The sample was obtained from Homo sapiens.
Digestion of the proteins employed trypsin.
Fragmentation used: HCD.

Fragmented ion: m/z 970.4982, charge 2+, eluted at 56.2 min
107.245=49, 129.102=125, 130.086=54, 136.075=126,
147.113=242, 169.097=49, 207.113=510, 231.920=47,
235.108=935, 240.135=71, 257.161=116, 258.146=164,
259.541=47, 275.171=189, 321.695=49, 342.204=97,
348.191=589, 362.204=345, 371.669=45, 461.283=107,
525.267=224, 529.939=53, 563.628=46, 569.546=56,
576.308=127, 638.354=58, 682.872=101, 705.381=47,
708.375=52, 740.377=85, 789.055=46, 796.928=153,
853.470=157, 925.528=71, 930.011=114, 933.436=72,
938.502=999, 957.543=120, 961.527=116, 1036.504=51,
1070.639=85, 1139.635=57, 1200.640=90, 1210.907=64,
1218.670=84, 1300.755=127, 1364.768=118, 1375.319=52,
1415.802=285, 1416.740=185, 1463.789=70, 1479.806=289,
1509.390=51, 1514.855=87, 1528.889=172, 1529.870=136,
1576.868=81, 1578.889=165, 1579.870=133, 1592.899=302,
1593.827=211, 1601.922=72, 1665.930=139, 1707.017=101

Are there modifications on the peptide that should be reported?
Yes, it carries oxidation on M7.

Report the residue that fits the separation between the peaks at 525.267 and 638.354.
The residue matching the gap of 113.087 is leucine or isoleucine (L/I), residue mass 113.084.

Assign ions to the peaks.
parent-CH4SO++	938.50
b2+	235.11
b3+	348.19
a2+	207.11
y3+	362.20
y1+	147.11
y4+	525.27
y2+	275.17
y2-NH3+	258.15
b5+	576.31
imm. Y	136.08
y1-H2O+	129.10
y2-H2O+	257.16
b4+	461.28
internal ILD	342.20
y11++	740.38
y5+	638.35
y1-NH3+	130.09
b11++	708.38

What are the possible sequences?
SFILDFM[Oxidation]LRYLYSQK (confident)

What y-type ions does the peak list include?
y1, y2, y3, y4, y5 and y11.

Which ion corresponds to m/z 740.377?
The peak at m/z 740.377 belongs to y11++, i.e. the last 11 residues (DFMLRYLYSQK), charge 2+.